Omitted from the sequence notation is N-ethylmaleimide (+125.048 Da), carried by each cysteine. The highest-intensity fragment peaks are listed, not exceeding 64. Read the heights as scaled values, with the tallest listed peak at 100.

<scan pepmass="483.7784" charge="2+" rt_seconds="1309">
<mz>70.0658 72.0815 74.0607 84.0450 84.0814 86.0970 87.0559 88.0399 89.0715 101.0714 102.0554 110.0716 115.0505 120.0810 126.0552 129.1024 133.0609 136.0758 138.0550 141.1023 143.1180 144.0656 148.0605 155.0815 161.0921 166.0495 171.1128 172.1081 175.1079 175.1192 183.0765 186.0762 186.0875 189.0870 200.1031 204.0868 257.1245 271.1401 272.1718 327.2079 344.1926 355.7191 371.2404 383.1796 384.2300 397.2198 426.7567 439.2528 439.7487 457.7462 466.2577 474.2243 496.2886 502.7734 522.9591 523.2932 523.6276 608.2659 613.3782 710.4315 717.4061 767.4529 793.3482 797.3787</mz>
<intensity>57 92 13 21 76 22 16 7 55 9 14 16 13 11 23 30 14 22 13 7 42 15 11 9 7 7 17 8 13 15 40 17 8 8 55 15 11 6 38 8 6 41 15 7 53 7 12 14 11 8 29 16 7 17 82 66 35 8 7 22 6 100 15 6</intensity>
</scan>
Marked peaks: {"70.0658": "imm. P", "72.0815": "imm. V", "84.0450": "imm. Q-NH3", "101.0714": "imm. Q", "172.1081": "a2+", "175.1192": "y1+", "183.0765": "b2-NH3+", "200.1031": "b2+", "257.1245": "b3+", "272.1718": "y2+", "355.7191": "y5++", "371.2404": "y3+", "384.2300": "y6++", "397.2198": "int. GPK[+114.0429]", "439.7487": "y7-NH3++", "496.2886": "int. GPK[+114.0429]V", "613.3782": "y4+", "710.4315": "y5+", "767.4529": "y6+"}
Top candidate: AQGPK[+114.0429]VPR
Chance of being right: 99%
PTMs: a diglycine remnant of ubiquitin on K5; Molecular formula: C41H71N15O12; Precursor error: +1.6 ppm; Explained intensity: 41%; Bonds covered: 6 of 7; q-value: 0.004; Source protein: Coiled-coil domain-containing protein 86 (CELE_F53B2.8, Q95QF1); Position in protein: 137-144; Species: Caenorhabditis elegans; Neutral mass: 965.542 Da; Residues the ladder does not order: A1-Q2

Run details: The sample was prepared from Caenorhabditis elegans. The proteins were cleaved with trypsin. Instrument = Q Exactive HF; fragmentation = HCD.